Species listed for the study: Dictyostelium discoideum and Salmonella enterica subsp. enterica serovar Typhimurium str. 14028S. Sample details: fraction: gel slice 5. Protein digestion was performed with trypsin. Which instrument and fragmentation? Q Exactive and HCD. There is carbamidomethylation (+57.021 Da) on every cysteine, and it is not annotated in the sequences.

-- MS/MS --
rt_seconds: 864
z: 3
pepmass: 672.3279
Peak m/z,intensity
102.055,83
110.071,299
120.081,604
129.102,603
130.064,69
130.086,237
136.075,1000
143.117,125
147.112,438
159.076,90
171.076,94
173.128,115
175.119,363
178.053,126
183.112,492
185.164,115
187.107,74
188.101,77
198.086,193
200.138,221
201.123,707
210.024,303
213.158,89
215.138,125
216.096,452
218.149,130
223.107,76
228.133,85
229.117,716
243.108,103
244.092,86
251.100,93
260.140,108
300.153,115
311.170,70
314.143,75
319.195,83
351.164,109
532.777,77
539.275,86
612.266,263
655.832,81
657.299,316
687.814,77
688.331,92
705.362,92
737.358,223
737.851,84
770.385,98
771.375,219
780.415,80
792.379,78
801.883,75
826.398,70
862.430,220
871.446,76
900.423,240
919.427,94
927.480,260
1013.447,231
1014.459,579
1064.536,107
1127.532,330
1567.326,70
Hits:
1. LDANQVM(ox)YHFIQGYTAK (firm)
PTMs: oxidation on M7
Monoisotopic mass: 2013.9618 Da
Error: +0.0 ppm
From protein: Phosphoenolpyruvate carboxykinase (ATP) (pckA, Q75JD5)
Residues: 391-407
Organism: Dictyostelium discoideum
Neutral mass: 2013.962 Da
Ion assignments:
147.112	y1 +K
218.149	y2 +A
319.195	y3 +T
539.275	y5 +GY
780.415	y7 +IQ
927.480	y8 +F
1064.536	y9 +H
532.777	y9^2+
687.814	y11^2+ +M(ox)Y
737.358	y12^2+ +V
229.117	b2 +LD
300.153	b3 +A
129.102	y1-H2O
130.086	y1-NH3
200.138	y2-H2O
705.362	y12-CH4SO^2+
792.379	y13-H2O^2+
201.123	a2
314.143	int(ANQ)
110.071	immonium H
120.081	immonium F
136.075	immonium Y